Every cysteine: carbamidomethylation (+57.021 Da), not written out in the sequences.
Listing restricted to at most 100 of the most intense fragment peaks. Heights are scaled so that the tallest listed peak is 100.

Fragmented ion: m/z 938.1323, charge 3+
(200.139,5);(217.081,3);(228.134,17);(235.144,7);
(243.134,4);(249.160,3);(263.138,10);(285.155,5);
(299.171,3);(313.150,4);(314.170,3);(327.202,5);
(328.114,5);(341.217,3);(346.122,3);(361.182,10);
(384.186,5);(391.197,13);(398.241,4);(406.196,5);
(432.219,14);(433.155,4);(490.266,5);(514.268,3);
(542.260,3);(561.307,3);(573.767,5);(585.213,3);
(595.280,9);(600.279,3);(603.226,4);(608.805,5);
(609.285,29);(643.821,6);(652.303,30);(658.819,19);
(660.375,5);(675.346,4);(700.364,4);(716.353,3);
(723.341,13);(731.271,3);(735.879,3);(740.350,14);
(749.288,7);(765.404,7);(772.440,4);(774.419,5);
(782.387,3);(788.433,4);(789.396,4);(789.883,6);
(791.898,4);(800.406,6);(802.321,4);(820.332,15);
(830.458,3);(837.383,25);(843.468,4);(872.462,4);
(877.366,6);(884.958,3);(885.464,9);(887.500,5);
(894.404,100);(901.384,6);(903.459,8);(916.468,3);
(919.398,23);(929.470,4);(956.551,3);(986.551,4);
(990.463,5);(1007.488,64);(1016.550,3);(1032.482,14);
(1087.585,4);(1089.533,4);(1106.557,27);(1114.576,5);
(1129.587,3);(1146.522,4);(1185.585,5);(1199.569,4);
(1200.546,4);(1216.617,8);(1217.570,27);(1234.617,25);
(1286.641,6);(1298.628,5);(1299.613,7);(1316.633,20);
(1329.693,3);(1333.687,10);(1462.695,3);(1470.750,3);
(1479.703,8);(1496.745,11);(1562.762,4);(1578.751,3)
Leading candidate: N[+0.9840]TESSTQAVINAVYVQVLGNAGYAGER (prob. 98%)
Modified residues: deamidation on N1; Calculated monoisotopic mass: 2811.3675 Da; Share of listed intensity explained: 67%; Cleavages seen: 21 of 26; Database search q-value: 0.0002; Observed mass: 2811.375 Da
Peak labels:
- 200.139: internal IN-CO
- 217.081: b2
- 228.134: internal IN
- 235.144: internal VY-CO
- 263.138: internal VY
- 285.155: internal NAV
- 299.171: internal QAV
- 327.202: internal VIN
- 328.114: b3-H2O
- 341.217: internal QVL
- 346.122: b3
- 361.182: y3
- 391.197: internal YVQ
- 398.241: internal AVIN
- 432.219: y4
- 433.155: b4
- 490.266: internal VYVQ
- 595.280: y5
- 603.226: b6-H2O
- 608.805: y12-H2O++
- 652.303: y6
- 723.341: y7
- 749.288: b7
- 802.321: b8-H2O
- 820.332: b8
- 837.383: y8
- 894.404: y9
- 901.384: b9-H2O
- 919.398: b9
- 990.463: y10-NH3
- 1007.488: y10
- 1032.482: b10
- 1089.533: y11-NH3
- 1106.557: y11
- 1146.522: b11
- 1200.546: b12-NH3
- 1217.570: b12
- 1234.617: y12
- 1299.613: b13-NH3
- 1316.633: b13
- 1333.687: y13
- 1479.703: b14
- 1496.745: y14
- 1578.751: b15

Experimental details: The sample: organism: Synechococcus; treatment: uninfected. Cleaved with trypsin. Run on Q Exactive, fragmented with HCD.